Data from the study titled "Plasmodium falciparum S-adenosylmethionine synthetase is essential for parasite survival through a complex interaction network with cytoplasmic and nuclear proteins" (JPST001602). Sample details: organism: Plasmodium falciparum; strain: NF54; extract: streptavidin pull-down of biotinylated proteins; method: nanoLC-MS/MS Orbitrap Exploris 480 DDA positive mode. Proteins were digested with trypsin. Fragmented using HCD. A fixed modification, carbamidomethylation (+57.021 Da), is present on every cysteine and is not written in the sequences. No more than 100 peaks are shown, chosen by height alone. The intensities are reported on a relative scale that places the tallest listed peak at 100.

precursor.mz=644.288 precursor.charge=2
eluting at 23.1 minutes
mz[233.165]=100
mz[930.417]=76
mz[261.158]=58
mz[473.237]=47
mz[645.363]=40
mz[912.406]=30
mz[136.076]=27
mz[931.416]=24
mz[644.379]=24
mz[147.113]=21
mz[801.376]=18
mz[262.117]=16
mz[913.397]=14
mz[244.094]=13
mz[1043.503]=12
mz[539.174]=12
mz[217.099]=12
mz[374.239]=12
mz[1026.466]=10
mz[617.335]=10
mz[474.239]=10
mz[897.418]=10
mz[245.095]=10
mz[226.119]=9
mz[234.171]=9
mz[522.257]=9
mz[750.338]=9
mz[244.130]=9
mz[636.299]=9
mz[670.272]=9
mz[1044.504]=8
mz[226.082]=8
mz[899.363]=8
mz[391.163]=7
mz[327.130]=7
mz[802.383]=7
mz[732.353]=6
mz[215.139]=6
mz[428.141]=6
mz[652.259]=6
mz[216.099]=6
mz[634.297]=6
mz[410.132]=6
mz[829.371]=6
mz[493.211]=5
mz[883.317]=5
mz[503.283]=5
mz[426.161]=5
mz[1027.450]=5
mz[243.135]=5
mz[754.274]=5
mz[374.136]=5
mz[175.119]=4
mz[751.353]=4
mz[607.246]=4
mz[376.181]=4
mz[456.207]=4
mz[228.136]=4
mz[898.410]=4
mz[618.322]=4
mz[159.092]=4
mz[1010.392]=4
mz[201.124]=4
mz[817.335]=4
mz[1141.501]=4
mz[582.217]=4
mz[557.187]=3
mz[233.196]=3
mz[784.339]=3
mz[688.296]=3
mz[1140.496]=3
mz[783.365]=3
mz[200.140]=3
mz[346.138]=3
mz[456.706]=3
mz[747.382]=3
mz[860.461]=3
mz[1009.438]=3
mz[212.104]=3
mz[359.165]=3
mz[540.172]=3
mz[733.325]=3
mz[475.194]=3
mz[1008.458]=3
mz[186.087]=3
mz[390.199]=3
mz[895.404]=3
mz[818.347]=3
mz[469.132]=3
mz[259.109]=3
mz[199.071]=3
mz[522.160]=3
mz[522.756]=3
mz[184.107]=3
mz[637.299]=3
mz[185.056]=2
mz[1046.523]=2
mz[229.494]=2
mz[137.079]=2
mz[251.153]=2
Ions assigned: 147.11 y1 +K, 376.18 y3 +ND, 473.24 y4 +P, 636.30 y5 +Y, 750.34 y6 +N, 897.42 y7 +F, 1026.47 y8 +E, 1140.50 y9 +N, 262.12 b2 +FN, 391.16 b3 +E, 912.41 b7, 244.13 y2-H2O, 456.21 y4-NH3, 733.33 y6-NH3, 1008.46 y8-H2O, 1009.44 y8-NH3, 374.14 b3-NH3, 327.13 PND internal, 136.08 imm Y, 137.08 imm Y isotope, 474.24 y4 isotope, 637.30 y5 isotope, 1141.50 y9 isotope
Best candidate: FNEFNYPNDK
Confidence: 99%
Modified residues: none
Chemical formula: C59H78N14O19
Cleavages seen: 8 of 9
Precursor neutral mass: 1286.561 Da
Residues the ladder does not order: N8-D9